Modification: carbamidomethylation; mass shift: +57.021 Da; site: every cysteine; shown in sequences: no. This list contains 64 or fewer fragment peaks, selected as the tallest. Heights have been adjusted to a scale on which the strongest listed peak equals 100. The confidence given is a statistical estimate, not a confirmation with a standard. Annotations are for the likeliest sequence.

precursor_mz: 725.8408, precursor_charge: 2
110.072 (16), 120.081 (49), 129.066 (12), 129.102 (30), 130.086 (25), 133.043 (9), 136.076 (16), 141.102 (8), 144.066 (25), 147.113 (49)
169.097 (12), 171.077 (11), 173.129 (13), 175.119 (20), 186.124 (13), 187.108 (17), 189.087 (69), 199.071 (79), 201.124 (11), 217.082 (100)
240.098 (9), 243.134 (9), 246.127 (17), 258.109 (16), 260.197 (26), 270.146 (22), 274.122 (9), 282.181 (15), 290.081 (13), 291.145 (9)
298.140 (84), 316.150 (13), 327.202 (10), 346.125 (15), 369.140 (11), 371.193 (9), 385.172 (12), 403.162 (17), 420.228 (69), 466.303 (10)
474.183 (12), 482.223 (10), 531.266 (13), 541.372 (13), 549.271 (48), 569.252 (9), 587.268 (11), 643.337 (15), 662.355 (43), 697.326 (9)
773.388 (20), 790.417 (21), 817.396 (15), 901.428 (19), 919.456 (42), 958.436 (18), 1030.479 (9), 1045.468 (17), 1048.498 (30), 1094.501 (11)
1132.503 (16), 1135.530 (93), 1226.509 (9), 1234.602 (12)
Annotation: 147.113 -> y1 +K; 260.197 -> y2 +I; 420.228 -> y3 +C; 549.271 -> y4 +E; 662.355 -> y5 +L; 790.417 -> y6 +Q; 919.456 -> y7 +E; 1048.498 -> y8 +E; 1135.530 -> y9 +S; 1234.602 -> y10 +V; 217.082 -> b2 +DT; 316.150 -> b3 +V; 129.102 -> y1-H2O; 130.086 -> y1-NH3; 531.266 -> y4-H2O; 773.388 -> y6-NH3; 1030.479 -> y8-H2O; 199.071 -> b2-H2O; 298.140 -> b3-H2O; 385.172 -> b4-H2O; 189.087 -> a2; 169.097 -> internal VS-H2O; 173.129 -> internal TV-CO; 187.108 -> internal VS; 201.124 -> internal TV; 240.098 -> internal EQ-H2O; 243.134 -> internal LE; 246.127 -> internal CI-CO; 258.109 -> internal EQ; 274.122 -> internal CI; 290.081 -> internal EC; 346.125 -> internal SEE; 371.193 -> internal EQL; 403.162 -> internal LEC; 474.183 -> internal SEEQ; 133.043 -> Imm-C(cam)
Putative peptide: DTVSEEQLECIK
Confidence in the match: secure
Could also be: none
Chemical formula: C59H99N15O25S; Precursor mass error: +0.9 ppm; Intensity explained: 72%; Cleavages seen: 10 of 11; Order not shown by the fragments: D1-T2

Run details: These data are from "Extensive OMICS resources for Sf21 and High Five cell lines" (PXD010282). Species in the dataset: Spodoptera frugiperda and Trichoplusia ni. Experimental condition: strain: Sf21; material: cells; extract: tryptic peptides, high pH reversed-phase prefractionated; method: MaxQuant Andromeda peak list, HCD FTMS. Peptides were generated by digestion with trypsin. The peak lists were processed by MaxQuant, which moves fragments of known charge to their 1+ m/z.